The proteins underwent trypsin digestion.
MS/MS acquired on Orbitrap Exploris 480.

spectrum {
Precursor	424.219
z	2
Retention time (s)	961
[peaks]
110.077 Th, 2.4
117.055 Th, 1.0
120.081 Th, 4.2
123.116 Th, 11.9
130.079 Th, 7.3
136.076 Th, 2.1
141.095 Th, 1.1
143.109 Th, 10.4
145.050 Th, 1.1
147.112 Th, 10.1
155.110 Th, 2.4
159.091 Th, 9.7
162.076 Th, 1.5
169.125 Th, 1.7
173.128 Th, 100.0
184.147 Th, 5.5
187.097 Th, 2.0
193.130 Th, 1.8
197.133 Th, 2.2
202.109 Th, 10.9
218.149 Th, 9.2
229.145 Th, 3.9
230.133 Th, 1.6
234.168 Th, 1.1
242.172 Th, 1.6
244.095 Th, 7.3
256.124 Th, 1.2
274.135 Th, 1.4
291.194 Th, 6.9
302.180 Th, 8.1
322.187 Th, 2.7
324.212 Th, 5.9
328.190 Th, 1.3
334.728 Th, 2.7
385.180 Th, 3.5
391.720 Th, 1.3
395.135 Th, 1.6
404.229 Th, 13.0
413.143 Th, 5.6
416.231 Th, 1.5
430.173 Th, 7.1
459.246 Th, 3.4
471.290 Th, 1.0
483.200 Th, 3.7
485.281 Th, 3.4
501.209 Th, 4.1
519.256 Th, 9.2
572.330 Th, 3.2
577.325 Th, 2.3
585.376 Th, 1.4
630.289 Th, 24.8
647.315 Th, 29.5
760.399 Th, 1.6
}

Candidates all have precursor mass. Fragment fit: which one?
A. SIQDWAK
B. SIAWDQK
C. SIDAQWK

Choice A (SIQDWAK). Matched b and y fragment ions: 7 for A, 3 for B and 3 for C.

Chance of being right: 0.99
Peak identities: 147.112 y1; 218.149 y2; 404.229 y3; 519.256 y4; 647.315 y5; 760.399 y6; 630.289 b5; 173.128 a2; 244.095 internal-QD; 430.173 internal-QDW; 501.209 internal-QDWA; 159.091 Imm-W